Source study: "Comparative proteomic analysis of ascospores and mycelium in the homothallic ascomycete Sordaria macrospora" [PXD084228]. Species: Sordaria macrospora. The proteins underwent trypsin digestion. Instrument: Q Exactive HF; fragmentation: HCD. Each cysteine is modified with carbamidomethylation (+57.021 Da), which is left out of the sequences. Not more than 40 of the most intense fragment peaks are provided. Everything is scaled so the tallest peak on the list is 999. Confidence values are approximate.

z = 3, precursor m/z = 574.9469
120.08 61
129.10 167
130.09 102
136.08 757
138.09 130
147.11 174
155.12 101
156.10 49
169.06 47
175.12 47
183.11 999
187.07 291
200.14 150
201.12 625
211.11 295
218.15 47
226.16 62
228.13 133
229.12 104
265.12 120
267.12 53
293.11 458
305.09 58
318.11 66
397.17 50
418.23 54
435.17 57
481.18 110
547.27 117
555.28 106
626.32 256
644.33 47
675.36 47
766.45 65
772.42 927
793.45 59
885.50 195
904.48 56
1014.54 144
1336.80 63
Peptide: EVEGMYEIPKEEAAK (0.99)
PTMs: none
Molecular formula: C75H119N17O27S
Precursor error: +0.4 ppm
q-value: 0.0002
Protein: Aminotransferase class V domain-containing protein (SMACR_07302, A0A8S8ZNT8)
Taxon: Sordaria macrospora
Stretches of unproven order: E1-V2, E3-Y6, E12-A13
Marked peaks: y1 147.11, y2 218.15, y4 418.23, y5 547.27, y6 675.36, y7 772.42, y8 885.50, y9 1014.54, b2 229.12, y1-H2O 129.10, y1-NH3 130.09, y2-H2O 200.14, b2-H2O 211.11, b4-H2O 397.17, a2 201.12, int. EG-H2O 169.06, int. EG 187.07, int. PK 226.16, int. YE-CO 265.12, int. YE 293.11, int. EGM 318.11, int. EGMY 481.18, int. PKEEA 555.28, int. PKEEAA 626.32, Imm-Y 136.08